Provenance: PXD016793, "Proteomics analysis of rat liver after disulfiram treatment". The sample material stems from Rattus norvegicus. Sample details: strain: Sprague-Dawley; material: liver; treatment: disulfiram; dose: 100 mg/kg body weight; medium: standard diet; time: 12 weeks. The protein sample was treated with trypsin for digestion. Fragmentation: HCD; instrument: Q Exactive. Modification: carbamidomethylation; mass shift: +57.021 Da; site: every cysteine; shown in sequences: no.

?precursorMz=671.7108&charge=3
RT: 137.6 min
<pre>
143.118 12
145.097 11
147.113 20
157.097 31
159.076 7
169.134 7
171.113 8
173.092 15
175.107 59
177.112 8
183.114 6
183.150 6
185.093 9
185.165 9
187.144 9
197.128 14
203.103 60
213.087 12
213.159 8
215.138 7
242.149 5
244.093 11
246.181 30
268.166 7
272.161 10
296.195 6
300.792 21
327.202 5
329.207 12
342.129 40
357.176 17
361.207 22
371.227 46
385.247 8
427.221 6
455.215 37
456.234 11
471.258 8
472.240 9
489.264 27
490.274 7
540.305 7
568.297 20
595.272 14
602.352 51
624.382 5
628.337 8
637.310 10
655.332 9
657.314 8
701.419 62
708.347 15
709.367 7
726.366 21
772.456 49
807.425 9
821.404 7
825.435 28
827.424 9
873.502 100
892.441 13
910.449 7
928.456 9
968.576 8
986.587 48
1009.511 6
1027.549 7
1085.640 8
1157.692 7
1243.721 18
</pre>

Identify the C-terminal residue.
Lysine, symbol K.

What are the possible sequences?
TTPDELLSAVLTAVLQDVK
How sure: secure, 99%

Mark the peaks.
147.113 y1 | 246.181 y2 | 361.207 y3 | 489.264 y4 | 602.352 y5 | 701.419 y6 | 772.456 y7 | 873.502 y8 | 986.587 y9 | 1243.721 y12 | 203.103 b2 | 657.314 b6 | 928.456 b9 | 471.258 y4-H2O | 472.240 y4-NH3 | 968.576 y9-H2O | 185.093 b2-H2O | 910.449 b9-H2O | 1009.511 b10-H2O | 175.107 a2 | 272.161 a3 | 143.118 AV-CO internal | 145.097 TA-CO internal | 159.076 SA internal | 171.113 AV internal | 173.092 TA internal | 185.165 VL-CO internal | 187.144 LT-CO internal | 197.128 LT-H2O internal | 213.087 PD internal | 213.159 VL internal | 215.138 LT internal | 242.149 LQ internal | 244.093 QD internal | 342.129 PDE internal | 357.176 LQD internal | 371.227 LSAV internal | 385.247 LLSA internal | 455.215 PDEL internal | 568.297 PDELL internal | 655.332 PDELLS internal